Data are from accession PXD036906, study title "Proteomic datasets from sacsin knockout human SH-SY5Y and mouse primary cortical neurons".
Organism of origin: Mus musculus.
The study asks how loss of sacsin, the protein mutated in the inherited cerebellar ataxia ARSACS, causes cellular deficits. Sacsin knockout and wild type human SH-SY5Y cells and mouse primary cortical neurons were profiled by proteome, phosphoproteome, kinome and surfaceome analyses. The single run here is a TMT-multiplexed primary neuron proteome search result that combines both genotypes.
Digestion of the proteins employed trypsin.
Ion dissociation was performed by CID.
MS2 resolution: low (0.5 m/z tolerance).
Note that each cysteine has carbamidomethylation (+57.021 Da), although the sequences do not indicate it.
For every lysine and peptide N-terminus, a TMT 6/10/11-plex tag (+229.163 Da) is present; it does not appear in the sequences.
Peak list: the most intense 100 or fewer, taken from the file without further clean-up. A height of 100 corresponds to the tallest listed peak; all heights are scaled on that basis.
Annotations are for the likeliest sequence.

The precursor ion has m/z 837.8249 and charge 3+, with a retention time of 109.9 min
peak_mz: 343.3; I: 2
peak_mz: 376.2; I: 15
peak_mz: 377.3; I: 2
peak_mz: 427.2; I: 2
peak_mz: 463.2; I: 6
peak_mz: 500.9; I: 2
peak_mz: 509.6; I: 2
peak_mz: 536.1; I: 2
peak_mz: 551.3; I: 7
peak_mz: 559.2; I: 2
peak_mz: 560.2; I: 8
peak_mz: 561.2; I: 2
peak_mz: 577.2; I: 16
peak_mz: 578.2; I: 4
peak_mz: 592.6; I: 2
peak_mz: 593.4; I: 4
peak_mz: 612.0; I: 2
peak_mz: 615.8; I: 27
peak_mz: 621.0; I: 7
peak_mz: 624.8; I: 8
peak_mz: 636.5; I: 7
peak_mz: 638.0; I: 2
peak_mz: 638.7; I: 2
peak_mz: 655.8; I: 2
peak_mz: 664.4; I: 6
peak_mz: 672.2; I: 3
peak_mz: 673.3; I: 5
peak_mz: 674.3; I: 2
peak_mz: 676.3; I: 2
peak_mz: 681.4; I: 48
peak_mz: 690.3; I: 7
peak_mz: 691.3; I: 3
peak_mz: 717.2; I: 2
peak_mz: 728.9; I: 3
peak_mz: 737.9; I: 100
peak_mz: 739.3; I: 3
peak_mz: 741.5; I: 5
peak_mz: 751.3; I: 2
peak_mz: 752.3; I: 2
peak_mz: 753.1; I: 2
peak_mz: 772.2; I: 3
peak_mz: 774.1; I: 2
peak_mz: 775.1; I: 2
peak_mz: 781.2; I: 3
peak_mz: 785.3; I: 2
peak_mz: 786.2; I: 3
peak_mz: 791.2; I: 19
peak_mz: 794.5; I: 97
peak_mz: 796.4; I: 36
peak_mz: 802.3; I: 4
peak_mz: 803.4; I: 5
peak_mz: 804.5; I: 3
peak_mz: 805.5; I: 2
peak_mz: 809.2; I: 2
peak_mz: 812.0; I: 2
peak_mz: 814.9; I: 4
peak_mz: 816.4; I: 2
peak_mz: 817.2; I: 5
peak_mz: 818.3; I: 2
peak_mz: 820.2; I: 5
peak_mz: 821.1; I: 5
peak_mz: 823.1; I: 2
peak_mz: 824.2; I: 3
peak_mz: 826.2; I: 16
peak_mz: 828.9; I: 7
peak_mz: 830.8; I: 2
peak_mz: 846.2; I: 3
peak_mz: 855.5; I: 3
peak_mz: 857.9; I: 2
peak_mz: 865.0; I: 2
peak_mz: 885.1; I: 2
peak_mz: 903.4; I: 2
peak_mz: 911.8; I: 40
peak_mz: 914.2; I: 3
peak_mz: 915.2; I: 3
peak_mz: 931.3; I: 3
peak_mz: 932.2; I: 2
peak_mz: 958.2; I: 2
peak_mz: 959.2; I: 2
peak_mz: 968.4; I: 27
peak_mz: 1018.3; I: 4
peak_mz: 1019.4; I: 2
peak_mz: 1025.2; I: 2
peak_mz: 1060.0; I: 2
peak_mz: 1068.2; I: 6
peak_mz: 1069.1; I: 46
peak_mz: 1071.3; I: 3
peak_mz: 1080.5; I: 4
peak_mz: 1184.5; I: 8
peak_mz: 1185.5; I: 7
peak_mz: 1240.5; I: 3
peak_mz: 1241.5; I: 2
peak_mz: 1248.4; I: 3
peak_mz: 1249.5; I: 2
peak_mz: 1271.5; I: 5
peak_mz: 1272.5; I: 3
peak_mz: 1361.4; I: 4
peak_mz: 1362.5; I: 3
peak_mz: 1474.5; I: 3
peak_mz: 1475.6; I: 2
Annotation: [(376.2, "y1+"), (463.2, "y2+"), (577.2, "y3+"), (690.3, "y4+"), (803.4, "y5+"), (664.4, "y10++"), (1184.5, "b9+"), (791.2, "b13++"), (911.8, "b15++"), (968.4, "b16++"), (1069.1, "b18++"), (560.2, "y3-NH3+"), (673.3, "y4-NH3+"), (377.3, "y1+ 13C"), (561.2, "y3-NH3+ 13C"), (578.2, "y3+ 13C"), (674.3, "y4-NH3+ 13C"), (691.3, "y4+ 13C"), (804.5, "y5+ 13C"), (1185.5, "b9+ 13C")]
Peptide call: IP(ox)CVDAGLISPLVQLLNSK
Reliability: less likely
Not ruled out: none found
Precursor neutral mass: 2510.453 Da